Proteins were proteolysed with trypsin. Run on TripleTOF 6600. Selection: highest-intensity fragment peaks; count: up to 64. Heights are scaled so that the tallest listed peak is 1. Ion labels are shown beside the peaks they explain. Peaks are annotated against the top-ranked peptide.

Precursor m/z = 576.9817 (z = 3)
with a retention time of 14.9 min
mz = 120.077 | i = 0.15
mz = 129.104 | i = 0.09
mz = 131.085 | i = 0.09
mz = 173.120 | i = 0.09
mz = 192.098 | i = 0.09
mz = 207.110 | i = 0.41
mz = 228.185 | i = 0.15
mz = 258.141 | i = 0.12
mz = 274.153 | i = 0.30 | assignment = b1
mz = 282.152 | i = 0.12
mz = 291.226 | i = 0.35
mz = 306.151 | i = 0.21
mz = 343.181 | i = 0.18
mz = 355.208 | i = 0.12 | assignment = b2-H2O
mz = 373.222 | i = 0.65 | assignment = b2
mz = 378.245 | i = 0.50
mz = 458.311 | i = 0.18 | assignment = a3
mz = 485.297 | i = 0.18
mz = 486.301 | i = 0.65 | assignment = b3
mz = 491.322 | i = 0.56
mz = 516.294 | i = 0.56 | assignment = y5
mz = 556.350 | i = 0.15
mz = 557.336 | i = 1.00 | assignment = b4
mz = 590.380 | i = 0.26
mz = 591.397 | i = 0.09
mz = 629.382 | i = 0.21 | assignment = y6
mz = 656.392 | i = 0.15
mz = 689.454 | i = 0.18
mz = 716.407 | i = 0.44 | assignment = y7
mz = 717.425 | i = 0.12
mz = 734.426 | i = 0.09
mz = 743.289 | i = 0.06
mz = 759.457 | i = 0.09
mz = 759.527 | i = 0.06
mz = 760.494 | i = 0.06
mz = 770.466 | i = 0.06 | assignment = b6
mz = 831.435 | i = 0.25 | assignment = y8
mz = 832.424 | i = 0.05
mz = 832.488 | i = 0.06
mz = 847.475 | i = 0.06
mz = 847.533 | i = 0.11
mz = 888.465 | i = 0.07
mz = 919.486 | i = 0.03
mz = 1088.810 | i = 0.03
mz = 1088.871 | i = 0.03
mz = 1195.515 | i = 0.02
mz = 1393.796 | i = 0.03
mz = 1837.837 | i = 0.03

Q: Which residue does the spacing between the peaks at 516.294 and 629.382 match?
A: Gap 113.088: leucine or isoleucine (L/I), residue mass 113.084.

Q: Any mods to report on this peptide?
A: Yes, it bears an iTRAQ 4-plex tag on the N-terminus.

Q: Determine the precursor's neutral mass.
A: Subtract 1.00728 from the m/z and multiply the result by 3: 1727.923 Da.

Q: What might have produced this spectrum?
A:
  [iTRAQ4plex]-EVIAVNQDSLGVQGR: 0.99